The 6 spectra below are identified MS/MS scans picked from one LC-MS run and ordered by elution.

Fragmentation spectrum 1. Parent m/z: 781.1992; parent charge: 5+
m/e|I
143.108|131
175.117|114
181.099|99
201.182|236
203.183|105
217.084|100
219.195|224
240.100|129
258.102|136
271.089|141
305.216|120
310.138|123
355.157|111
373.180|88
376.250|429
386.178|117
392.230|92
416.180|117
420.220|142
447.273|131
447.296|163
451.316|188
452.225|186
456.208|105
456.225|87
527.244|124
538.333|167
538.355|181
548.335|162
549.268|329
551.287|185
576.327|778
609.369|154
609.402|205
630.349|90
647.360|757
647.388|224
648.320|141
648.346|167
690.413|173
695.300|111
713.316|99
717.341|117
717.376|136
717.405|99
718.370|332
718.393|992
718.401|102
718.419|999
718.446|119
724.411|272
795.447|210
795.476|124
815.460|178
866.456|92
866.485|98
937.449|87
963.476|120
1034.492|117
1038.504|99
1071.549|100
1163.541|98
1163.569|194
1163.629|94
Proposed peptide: [iTRAQ8plex]-AAEAAPPPQEVSVEAEPTEQAADVSEQAADASK[iTRAQ8plex] (0.90)
Protein match: DBC1/CARP1 catalytically inactive NUDIX hydrolase domain-containing protein (CCAR2, A0ABI8A8M2); Stretches of unproven order: A2-E3, P7-Q27, D30-S32
Identified fragments: int PQE = 355.16 | b1 = 376.25 | int PPPQ = 420.22 | y1 = 451.32 | int PTEQ = 456.21 | int PTEQA = 527.24 | a3 = 548.34 | int PPPQE = 549.27 | b3 = 576.33 | b4 = 647.36 | b5 = 718.40 | y4 = 724.41 | y5 = 795.45 | b6 = 815.46 | y6 = 866.49

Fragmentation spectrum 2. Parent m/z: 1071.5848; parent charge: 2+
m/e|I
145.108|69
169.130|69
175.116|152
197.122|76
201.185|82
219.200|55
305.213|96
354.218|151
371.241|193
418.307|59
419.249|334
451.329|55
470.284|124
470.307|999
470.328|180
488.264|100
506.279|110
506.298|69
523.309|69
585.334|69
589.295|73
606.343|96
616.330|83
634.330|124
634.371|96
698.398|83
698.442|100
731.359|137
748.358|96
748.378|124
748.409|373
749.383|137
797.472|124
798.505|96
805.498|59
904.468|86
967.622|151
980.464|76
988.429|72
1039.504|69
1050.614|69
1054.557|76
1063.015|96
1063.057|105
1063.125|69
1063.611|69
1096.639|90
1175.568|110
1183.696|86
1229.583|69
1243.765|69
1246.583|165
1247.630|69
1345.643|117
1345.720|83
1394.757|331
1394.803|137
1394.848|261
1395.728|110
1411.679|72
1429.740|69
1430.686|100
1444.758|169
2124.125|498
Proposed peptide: [iTRAQ8plex]-NSQNPNSEAVVLDVPVR (0.99)
Protein match: Integrin subunit alpha 2b (ITGA2B, A0ABI7ZM89); Stretches of unproven order: P5-S7, P15-V16
Identified fragments: y1 = 175.12 | y3-NH3 = 354.22 | y3 = 371.24 | b1 = 419.25 | y4 = 470.31 | b2-H2O = 488.26 | b2 = 506.28 | y5 = 585.33 | a3 = 606.34 | b3-H2O = 616.33 | b3 = 634.33 | b4-NH3 = 731.36 | b4 = 748.38 | y7 = 797.47 | precursor-NH3^2+ = 1063.06 | y10 = 1096.64 | b8 = 1175.57 | b9-NH3 = 1229.58 | b9 = 1246.58 | b10 = 1345.64 | y13 = 1394.76 | b11 = 1444.76

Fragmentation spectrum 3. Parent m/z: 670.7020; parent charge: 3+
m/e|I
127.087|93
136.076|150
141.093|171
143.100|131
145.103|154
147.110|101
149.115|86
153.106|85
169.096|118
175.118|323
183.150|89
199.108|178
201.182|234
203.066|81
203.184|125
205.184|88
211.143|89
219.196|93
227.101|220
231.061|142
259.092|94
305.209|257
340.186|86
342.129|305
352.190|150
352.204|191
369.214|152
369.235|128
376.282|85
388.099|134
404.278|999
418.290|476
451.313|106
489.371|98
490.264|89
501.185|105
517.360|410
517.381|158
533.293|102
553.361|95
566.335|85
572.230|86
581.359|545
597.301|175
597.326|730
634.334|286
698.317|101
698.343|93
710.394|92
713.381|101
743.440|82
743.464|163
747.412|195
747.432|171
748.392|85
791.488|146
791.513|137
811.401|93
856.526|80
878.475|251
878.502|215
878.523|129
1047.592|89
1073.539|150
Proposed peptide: [iTRAQ8plex]-IYPLPEDPAIPMPPR (0.99)
Protein match: C2 domain-containing protein (DYSF, A0ABI7XT33); Stretches of unproven order: P3-L4, P5-D7, P8-A9, P11-P14
Identified fragments: imm(Y) = 136.08 | y1 = 175.12 | whole tag = 305.21 | int LPE = 340.19 | int PED = 342.13 | y3-NH3 = 352.20 | b1 = 418.29 | a2 = 553.36 | b2 = 581.36 | y5 = 597.33 | y6 = 710.39 | b4 = 791.49 | y8 = 878.50

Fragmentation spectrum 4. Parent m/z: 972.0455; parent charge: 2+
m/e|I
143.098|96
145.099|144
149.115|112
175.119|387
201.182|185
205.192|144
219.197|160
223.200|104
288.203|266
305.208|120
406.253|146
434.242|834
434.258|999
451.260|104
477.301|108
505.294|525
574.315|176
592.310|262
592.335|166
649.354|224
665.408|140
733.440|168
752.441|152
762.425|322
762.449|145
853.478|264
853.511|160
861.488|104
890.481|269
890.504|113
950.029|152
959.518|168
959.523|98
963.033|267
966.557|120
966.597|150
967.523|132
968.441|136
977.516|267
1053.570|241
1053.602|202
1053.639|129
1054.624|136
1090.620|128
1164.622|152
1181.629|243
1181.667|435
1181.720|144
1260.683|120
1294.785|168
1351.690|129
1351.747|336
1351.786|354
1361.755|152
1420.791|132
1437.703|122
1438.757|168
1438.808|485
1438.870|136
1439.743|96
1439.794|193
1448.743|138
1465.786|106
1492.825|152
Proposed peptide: [iTRAQ8plex]-EASGLQSLTSTLYLR (0.99)
Protein match: Ig-like domain-containing protein (BCAM, A0ABI7Y6U1); Stretches of unproven order: T11-L12
Identified fragments: y1 = 175.12 | y2 = 288.20 | a1 = 406.25 | y3-NH3 = 434.24 | b1 = 434.26 | y3 = 451.26 | a2 = 477.30 | b2 = 505.29 | b3-H2O = 574.32 | b3 = 592.34 | b4 = 649.35 | y5 = 665.41 | y6 = 752.44 | b5 = 762.43 | y7 = 853.48 | b6 = 890.48 | b7-H2O = 959.52 | precursor-H2O^2+ = 963.03 | y8 = 966.56 | b7 = 977.52 | y9 = 1053.60 | b8 = 1090.62 | y10-NH3 = 1164.62 | y10 = 1181.67 | b10-H2O = 1260.68 | y12 = 1351.75 | y13-H2O = 1420.79 | y13 = 1438.81 | b12 = 1492.83

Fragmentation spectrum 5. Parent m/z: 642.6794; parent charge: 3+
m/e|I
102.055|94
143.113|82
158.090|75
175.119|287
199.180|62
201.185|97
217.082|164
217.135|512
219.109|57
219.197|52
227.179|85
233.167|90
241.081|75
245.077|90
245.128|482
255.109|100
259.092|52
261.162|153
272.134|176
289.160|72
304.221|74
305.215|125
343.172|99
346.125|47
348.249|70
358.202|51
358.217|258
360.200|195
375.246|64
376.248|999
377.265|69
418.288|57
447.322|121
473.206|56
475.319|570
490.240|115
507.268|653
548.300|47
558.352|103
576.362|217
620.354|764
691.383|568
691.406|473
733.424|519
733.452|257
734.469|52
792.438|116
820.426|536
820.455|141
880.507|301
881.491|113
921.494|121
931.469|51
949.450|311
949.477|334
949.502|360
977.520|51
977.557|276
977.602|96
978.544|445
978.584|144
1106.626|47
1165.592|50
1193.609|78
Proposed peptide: [iTRAQ8plex]-AVTDEEPFLIFANR (0.99)
Protein match: EGF-like domain-containing protein (LRP1, A0ABI7YCZ1); Stretches of unproven order: none
Identified fragments: imm(E) = 102.06 | y1-NH3 = 158.09 | y1 = 175.12 | int TD = 217.08 | int PF-CO = 217.14 | int FL-CO = 233.17 | int EE-H2O = 241.08 | int DE = 245.08 | int PF = 245.13 | int EE = 259.09 | int FL = 261.16 | y2-NH3 = 272.13 | y2 = 289.16 | whole tag = 305.22 | y3-NH3 = 343.17 | int TDE = 346.13 | a1 = 348.25 | y3 = 360.20 | b1 = 376.25 | a2 = 447.32 | b2 = 475.32 | y4-NH3 = 490.24 | y4 = 507.27 | b3-H2O = 558.35 | b3 = 576.36 | y5 = 620.35 | b4 = 691.38 | y6 = 733.42 | a5 = 792.44 | b5 = 820.43 | y7 = 880.51 | b6-H2O = 931.47 | b6 = 949.48 | y8 = 977.56 | b8 = 1193.61

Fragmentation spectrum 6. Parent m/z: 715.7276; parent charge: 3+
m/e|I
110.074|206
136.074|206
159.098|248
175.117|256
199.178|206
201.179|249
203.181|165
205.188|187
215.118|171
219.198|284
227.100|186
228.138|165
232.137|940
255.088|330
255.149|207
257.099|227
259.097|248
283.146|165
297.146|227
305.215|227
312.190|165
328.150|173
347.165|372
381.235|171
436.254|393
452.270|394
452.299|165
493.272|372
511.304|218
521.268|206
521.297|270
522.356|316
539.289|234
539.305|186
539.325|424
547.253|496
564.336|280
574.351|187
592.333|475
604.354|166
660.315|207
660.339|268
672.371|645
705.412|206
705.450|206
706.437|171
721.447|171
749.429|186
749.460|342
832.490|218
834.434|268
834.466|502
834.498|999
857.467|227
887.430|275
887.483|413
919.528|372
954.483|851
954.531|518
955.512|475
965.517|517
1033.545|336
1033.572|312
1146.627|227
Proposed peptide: [iTRAQ8plex]-MGVLEMLLPGQPETVAR (0.99)
Protein match: Glutathione synthetase (GSS, A0ABI8A7W8); Stretches of unproven order: P9-Q11, P12-A16
Identified fragments: y1 = 175.12 | int PET = 328.15 | b1 = 436.25 | b2 = 493.27 | a3 = 564.34 | b3 = 592.33 | y6 = 672.37 | b4 = 705.41 | b5 = 834.47 | y9 = 954.48 | b6 = 965.52

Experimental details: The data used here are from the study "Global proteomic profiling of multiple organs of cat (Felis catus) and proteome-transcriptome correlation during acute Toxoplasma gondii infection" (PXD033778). organism=Felis catus. The sample: time: 7 days post-infection. Proteolysis was carried out with trypsin. The instrument used was TripleTOF 5600.